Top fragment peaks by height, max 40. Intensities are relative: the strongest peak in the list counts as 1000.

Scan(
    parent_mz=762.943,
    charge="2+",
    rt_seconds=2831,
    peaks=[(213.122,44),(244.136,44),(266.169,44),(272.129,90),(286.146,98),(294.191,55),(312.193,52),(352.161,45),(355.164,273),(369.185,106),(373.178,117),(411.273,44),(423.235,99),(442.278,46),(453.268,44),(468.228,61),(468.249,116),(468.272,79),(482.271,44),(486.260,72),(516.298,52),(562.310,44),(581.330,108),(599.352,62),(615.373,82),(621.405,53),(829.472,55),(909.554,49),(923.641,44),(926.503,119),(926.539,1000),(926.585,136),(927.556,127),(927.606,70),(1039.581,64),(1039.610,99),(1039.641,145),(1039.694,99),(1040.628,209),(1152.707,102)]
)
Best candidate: GDVTILPTLVINNR 95%
Modified residues: none; Elemental formula: C67H117N19O21; Matched intensity: 62%
Fragment annotation: a3 at 244.136, b3 at 272.129, internal LPT-H2O at 294.191, internal LPT at 312.193, b4-H2O at 355.164, b4 at 373.178, internal PTLV at 411.273, b5-H2O at 468.249, b5 at 486.260, y4 at 516.298, b6-H2O at 581.330, b6 at 599.352, y5 at 615.373, y7 at 829.472, y8-NH3 at 909.554, y8 at 926.539, y8 isotope at 927.556, y9 at 1039.641, y10 at 1152.707

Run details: Organisms in this study: Arabidopsis thaliana and Zea mays. Protease used: trypsin. The instrument was TripleTOF 5600.